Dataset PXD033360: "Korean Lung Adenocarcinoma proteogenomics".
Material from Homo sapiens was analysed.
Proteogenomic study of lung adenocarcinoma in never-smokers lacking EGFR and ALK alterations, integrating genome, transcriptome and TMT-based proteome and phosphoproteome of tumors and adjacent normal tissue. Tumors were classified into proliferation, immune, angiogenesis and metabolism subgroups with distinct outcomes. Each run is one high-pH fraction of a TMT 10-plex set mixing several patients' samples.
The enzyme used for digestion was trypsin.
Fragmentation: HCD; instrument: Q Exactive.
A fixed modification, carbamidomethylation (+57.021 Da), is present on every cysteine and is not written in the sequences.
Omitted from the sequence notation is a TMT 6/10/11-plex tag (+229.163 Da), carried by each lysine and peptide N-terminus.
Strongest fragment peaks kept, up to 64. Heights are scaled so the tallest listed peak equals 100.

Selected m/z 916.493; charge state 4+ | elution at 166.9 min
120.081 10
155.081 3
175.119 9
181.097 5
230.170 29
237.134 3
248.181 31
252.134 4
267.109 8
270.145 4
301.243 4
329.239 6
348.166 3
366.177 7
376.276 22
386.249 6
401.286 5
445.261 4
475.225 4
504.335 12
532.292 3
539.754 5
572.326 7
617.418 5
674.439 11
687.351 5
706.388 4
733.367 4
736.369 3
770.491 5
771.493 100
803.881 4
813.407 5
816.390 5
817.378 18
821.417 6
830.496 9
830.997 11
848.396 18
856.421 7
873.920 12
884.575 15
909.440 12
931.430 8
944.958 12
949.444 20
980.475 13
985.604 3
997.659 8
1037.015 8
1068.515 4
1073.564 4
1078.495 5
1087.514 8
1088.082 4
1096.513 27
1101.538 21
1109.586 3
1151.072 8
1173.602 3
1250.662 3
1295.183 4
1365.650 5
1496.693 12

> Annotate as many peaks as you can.
376.276 -> y1 +K | 504.335 -> y2 +Q | 617.418 -> y3 +L | 674.439 -> y4 +G | 771.493 -> y5 +P | 386.249 -> y5 2+ | 884.575 -> y6 +L | 997.659 -> y7 +L | 445.261 -> b2 +SQ | 532.292 -> b3 +S | 733.367 -> b5 +SN | 848.396 -> b6 +D | 949.444 -> b7 +T | 1096.513 -> b8 +F | 1365.650 -> b11 +PTA | 1496.693 -> b12 +M | 817.378 -> b13 2+ +H | 873.920 -> b14 2+ +I | 909.440 -> b15 2+ +A | 944.958 -> b16 2+ +A | 980.475 -> b17 2+ +A | 1037.015 -> b18 2+ +I | 1101.538 -> b19 2+ +E | 1151.072 -> b20 2+ +V | 813.407 -> b21 3+ +H | 856.421 -> b22 3+ +E | 931.430 -> b7-H2O | 1078.495 -> b8-H2O | 1068.515 -> a8 | 155.081 -> int(PG) | 237.134 -> int(VH) | 252.134 -> int(PTA-H2O) | 267.109 -> int(HE) | 270.145 -> int(PTA) | 348.166 -> int(EVH-H2O) | 366.177 -> int(EVH) | 120.081 -> Imm-F | 230.170 -> whole tag

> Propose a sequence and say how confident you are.
SQSSNDTFPTAMHIAAAIEVHEVLLPGLQK (almost certain, 99%)